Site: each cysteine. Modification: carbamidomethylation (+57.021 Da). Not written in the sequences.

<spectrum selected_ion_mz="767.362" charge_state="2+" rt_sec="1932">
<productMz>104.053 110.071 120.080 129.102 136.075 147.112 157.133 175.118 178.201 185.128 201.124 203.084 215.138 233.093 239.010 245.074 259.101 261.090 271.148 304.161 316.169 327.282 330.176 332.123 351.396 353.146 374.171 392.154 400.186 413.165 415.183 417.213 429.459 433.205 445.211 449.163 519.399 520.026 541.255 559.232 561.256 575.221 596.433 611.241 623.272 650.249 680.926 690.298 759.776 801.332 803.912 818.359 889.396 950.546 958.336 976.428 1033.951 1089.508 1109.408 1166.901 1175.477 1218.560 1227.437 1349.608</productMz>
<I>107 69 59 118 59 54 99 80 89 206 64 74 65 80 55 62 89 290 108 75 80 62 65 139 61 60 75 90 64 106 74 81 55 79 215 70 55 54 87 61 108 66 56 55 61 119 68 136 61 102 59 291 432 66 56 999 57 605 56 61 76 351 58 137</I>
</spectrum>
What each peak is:
immonium M: 104.053
a(2): 157.133
y(1): 175.118
b(2): 185.128
int. LS: 201.124
int. AM: 203.084
int. ME-CO: 233.093
int. ME: 261.090
y(2): 304.161
b(3): 316.169
int. MEL: 374.171
a(4): 417.213
y(3): 433.205
b(4): 445.211
y(4): 561.256
y(5): 690.298
y(6)-NH3: 801.332
y(6): 818.359
y(7): 889.396
y(8): 976.428
y(9): 1089.508
y(10): 1218.560
y(11): 1349.608
What it could be:
#1 LAMELSAQEQEER	99%
Modified residues: none | Observed mass: 1532.709 Da | Order not shown by the fragments: L1-A2

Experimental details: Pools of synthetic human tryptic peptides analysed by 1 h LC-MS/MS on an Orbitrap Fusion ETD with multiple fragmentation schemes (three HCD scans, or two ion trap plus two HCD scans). Sample details: run type: standard. Fragmentation = HCD. These are synthetic peptides, not a digest.